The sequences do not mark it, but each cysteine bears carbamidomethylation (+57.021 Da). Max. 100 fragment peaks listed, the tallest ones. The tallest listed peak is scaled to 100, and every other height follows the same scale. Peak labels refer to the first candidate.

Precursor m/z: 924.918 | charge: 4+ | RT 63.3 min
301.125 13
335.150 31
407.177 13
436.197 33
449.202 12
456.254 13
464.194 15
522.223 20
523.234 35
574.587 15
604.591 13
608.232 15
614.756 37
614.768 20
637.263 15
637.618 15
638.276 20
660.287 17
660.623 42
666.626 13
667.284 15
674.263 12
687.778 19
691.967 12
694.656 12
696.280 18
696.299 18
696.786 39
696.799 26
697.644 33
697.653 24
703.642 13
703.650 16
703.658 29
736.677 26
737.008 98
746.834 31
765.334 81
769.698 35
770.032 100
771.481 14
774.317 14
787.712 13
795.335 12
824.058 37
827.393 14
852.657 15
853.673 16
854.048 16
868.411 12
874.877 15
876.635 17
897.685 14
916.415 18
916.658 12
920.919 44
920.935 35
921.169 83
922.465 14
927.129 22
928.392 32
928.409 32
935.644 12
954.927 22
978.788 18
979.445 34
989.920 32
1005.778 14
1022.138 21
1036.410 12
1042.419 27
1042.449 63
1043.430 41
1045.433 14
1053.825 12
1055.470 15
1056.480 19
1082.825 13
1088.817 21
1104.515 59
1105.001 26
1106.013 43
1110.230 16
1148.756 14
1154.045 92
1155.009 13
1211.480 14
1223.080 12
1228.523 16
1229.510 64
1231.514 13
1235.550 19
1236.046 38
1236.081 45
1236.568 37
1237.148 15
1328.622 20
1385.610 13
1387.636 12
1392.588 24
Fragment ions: nothing assigned
Assignment: none found
Observed mass: 3695.643 Da

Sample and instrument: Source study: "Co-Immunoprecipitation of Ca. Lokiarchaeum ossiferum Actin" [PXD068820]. Species: Candidatus Lokiarchaeum ossiferum. Sample details: material: formaldehyde-crosslinked cell lysate; treatment: IgG beads (control); extract: immunoprecipitation, on-bead digest. Proteins were digested with trypsin. Analysis was carried out on timsTOF HT.